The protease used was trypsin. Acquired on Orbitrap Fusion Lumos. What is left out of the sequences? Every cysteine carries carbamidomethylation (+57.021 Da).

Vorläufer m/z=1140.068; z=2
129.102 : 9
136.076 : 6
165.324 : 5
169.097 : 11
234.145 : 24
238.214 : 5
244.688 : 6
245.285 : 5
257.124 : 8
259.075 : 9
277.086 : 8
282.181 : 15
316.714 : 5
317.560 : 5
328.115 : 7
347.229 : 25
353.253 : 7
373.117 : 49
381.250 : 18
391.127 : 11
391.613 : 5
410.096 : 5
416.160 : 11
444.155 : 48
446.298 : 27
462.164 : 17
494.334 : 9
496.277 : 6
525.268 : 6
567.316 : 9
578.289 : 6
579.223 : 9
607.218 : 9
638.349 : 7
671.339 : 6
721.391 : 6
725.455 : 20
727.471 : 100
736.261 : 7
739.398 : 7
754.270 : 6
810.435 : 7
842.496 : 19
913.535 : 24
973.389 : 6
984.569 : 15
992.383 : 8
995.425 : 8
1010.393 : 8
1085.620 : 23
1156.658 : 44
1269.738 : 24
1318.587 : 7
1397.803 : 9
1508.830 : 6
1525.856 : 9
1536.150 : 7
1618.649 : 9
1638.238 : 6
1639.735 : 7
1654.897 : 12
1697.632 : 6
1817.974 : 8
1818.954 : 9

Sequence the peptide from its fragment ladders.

Since the precursor at m/z 1140.068 has charge 2+, its neutral mass is 2278.121 Da.

In the y series, reading runs from the C-terminus and begins at water plus a proton (19.018):
y2 234.145: +215.127 = a gap consistent with K + S
y3 347.229: +113.084 = L/I
y4 446.298: +99.069 = V
y? 727.471: +281.173 = a gap (residues unknown)
y? 842.496: +115.025 = D
y? 913.535: +71.039 = A
y? 984.569: +71.034 = A
y? 1085.620: +101.051 = T
y? 1156.658: +71.038 = A
y? 1269.738: +113.080 = L/I
y? 1397.803: +128.065 = Q
y? 1525.856: +128.053 = Q
y? 1654.897: +129.041 = a gap consistent with E
y? 1817.974: +163.077 = Y
Gap between the last y ion and the whole peptide (MH+): 461.15 = a gap (residues unknown)

The b-ion series, read from the N-terminus, with a start of 1.007 (one proton):
b2 277.086: +276.079 = a gap consistent with E + M(+15.99)
b3 391.127: +114.041 = N
b4 462.164: +71.037 = A
b6 754.270: +292.106 = a gap consistent with E + Y
b8 1010.393: +256.123 = a gap consistent with Q + Q

That gives <gap 276.079>NAY<gap 129.041>QQLATAAD<gap 281.173>VL<gap 215.127>; these steps do not settle the rest. Leu and Ile weigh the same, so both are written L.

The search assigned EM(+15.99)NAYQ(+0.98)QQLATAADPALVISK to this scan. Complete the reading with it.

- EM(+15.99): calculated 276.078, observed 276.079
- Q(+0.98): calculated 129.043, observed 129.041
- PAL: calculated 281.174, observed 281.173
- SK: calculated 215.127, observed 215.127
Peptide mass: 2278.115 Da (calculated).

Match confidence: firm
Assignments:
mz,ion
129.102,y1-H2O+
136.076,immonium Y
169.097,PA internal
234.145,y2+
257.124,QQ internal
259.075,b2-H2O+
277.086,b2+
282.181,PAL internal
347.229,y3+
373.117,b3-H2O+
381.250,PALV internal
391.127,b3+
444.155,b4-H2O+
446.298,y4+
462.164,b4+
494.334,PALVI internal
607.218,b5-H2O+
727.471,y7+
736.261,b6-H2O+
754.270,b6+
842.496,y8+
913.535,y9+
984.569,y10+
992.383,b8-H2O+
1010.393,b8+
1085.620,y11+
1156.658,y12+
1269.738,y13+
1397.803,y14+
1508.830,y15-NH3+
1525.856,y15+
1654.897,y16+
1817.974,y17+